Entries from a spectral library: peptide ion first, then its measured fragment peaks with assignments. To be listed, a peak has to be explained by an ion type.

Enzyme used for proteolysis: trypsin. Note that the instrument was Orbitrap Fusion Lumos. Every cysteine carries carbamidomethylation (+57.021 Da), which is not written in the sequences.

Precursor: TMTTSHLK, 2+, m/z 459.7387
104.053	115 "M immonium"
110.071	999 "H immonium"
129.102	683 "y1-H2O"
130.086	285 "y1-NH3"
147.113	361 "y1"
205.100	732 "a2"
233.095	147 "b2"
260.197	119 "y2"
338.182	88 "SHL internal"
397.256	134 "y3"
427.192	269 "TTSH internal"
484.287	157 "y4"
585.336	177 "y5"
686.383	618 "y6"
Certainty: high, 99%

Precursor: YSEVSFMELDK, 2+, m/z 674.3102
102.055	245 "E immonium"
104.052	109 "M immonium"
120.080	176 "F immonium"
129.102	202 "y1-H2O"
136.076	970 "Y immonium"
147.113	189 "y1"
199.072	135 "SE-H2O internal"
201.123	181 "EV-CO internal"
211.107	102 "EV-H2O internal"
217.081	150 "SE internal"
223.107	377 "a2"
229.118	218 "EV internal"
233.092	371 "b2-H2O"
243.080	116 "ME-H2O internal"
251.103	204 "b2"
261.091	204 "ME internal"
262.139	192 "y2"
358.161	347 "ELD internal"
362.135	258 "b3-H2O"
375.223	181 "y3"
380.147	136 "b3"
495.190	143 "SFME internal"
504.264	173 "y4"
635.308	177 "y5"
782.372	134 "y6"
869.402	999 "y7"
968.482	350 "y8"
1097.512	244 "y9"
1184.547	250 "y10"
Certainty: high, 99%

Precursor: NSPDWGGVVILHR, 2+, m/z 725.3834
115.050	19 "GG internal"
159.091	230 "W immonium"
174.087	150 "a2"
175.119	151 "y1"
185.092	77 "SP internal"
202.082	125 "b2"
213.087	252 "PD internal"
281.123	20 "b3-H2O"
282.108	38 "b3-NH3"
295.151	24 "y2-NH3"
300.120	70 "SPD internal"
312.178	135 "y2"
396.152	20 "b4-H2O"
397.135	34 "b4-NH3"
399.165	78 "PDW internal"
408.236	17 "y3-NH3"
414.162	25 "b4"
425.261	205 "y3"
456.186	53 "PDWG internal"
513.207	39 "PDWGG internal"
538.346	190 "y4"
576.323	22 "y10(2+)"
600.240	25 "b5"
612.273	63 "PDWGGV internal"
637.413	315 "y5"
736.481	95 "y6"
793.503	329 "y7"
833.501	43 "y8-NH3"
850.524	999 "y8"
1019.576	124 "y9-NH3"
1036.603	649 "y9"
1151.631	184 "y10"
1230.666	36 "y11-H2O"
1248.682	660 "y11"
1335.715	48 "y12"
Certainty: high, 99%

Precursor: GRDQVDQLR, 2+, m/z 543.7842
158.092	10 "y1-NH3"
175.119	40 "y1"
197.103	18 "b2-NH3"
288.202	13 "y2"
329.156	19 "b3"
416.260	73 "y3"
531.290	17 "y4"
630.351	13 "y5"
671.309	91 "b6"
758.411	22 "y6"
799.367	31 "b7"
873.442	40 "y7"
912.452	18 "b8"
1012.514	16 "y8-NH3"
1086.562	999 "parent"
Certainty: high, 99%

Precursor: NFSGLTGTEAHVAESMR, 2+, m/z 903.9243
110.071	39 "H immonium"
120.081	174 "F immonium"
175.118	113 "y1"
219.080	51 "SM internal"
234.123	495 "a2"
245.091	62 "b2-NH3"
258.144	45 "SGL internal"
262.117	451 "b2"
331.141	79 "b3-H2O"
349.151	63 "b3"
359.194	31 "SGLT internal"
388.160	150 "b4-H2O"
393.191	203 "y3"
406.171	73 "b4"
491.260	44 "a5"
519.254	36 "b5"
522.236	116 "y4"
593.272	447 "y5"
692.338	287 "y6"
764.373	34 "y15-H2O(2+)"
764.857	36 "y15-NH3(2+)"
773.364	38 "y15(2+)"
829.398	347 "y7"
900.429	224 "y8"
1029.476	250 "y9"
1130.521	203 "y10"
1169.535	65 "y11-H2O"
1187.543	805 "y11"
1270.580	126 "y12-H2O"
1288.591	999 "y12"
1401.680	96 "y13"
1458.700	190 "y14"
1545.728	283 "y15"
Certainty: high, 99%

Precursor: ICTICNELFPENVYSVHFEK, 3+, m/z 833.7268
110.071	148 "H immonium"
120.081	491 "F immonium"
133.043	101 "C(cam) immonium"
136.075	99 "Y immonium"
147.113	67 "y1"
199.107	145 "PE-CO internal"
215.139	63 "TI internal"
227.102	177 "PE internal"
244.094	64 "NE internal"
246.127	73 "a2"
274.121	185 "b2"
275.080	104 "CN internal"
276.155	69 "y2"
285.134	108 "HF internal"
341.145	240 "PEN internal"
357.159	167 "b3-H2O"
375.169	157 "b3"
404.122	283 "CNE internal"
423.225	134 "y3"
440.215	97 "PENV internal"
470.243	103 "b4-H2O"
487.230	65 "YSVH internal"
517.207	239 "ICNE internal"
560.282	446 "y4"
659.346	87 "y5"
746.389	220 "y6"
873.354	137 "b7-H2O"
891.371	204 "b7"
909.442	461 "y7"
926.432	66 "y15(2+)"
1008.517	109 "y8"
1122.556	261 "y9"
1168.537	107 "b19-NH3(2+)"
1348.653	999 "y11"
1495.713	136 "y12"
Certainty: high, 99%